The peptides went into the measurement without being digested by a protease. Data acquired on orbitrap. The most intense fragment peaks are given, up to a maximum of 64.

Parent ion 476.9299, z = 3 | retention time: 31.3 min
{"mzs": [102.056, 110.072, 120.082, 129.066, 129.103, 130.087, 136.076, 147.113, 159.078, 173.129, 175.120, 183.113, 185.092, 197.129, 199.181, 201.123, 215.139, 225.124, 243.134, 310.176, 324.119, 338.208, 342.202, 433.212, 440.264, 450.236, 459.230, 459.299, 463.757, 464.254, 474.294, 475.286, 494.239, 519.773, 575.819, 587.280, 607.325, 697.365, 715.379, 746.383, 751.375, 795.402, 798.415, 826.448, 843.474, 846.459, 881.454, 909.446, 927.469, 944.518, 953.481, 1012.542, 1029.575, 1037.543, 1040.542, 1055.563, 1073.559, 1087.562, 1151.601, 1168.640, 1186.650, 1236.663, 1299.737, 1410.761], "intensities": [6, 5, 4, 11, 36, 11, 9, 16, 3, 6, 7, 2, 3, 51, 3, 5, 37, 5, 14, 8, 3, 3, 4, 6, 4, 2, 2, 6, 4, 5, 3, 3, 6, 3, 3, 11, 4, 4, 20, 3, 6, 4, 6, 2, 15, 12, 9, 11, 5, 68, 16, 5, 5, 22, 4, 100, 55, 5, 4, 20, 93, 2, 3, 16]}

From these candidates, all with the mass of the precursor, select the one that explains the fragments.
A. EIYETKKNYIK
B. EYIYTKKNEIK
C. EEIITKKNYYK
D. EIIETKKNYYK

Option: D; peptide: EIIETKKNYYK. In terms of matched b and y ions, the counts are 4 for A, 5 for B, 7 for C and 10 for D.

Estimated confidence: secure, 99%
Peak assignments:
- 102.056: a1
- 129.103: y1-H2O
- 130.087: y1-NH3
- 136.076: immonium Y
- 147.113: y1
- 215.139: a2
- 225.124: b2-H2O
- 243.134: b2
- 310.176: y2
- 338.208: b3-H2O
- 463.757: y7-H2O++
- 464.254: y7-NH3++
- 587.280: y4
- 715.379: y5
- 826.448: y6-NH3
- 843.474: y6
- 944.518: y7
- 1055.563: y8-H2O
- 1073.559: y8
- 1168.640: y9-H2O
- 1186.650: y9
- 1299.737: y10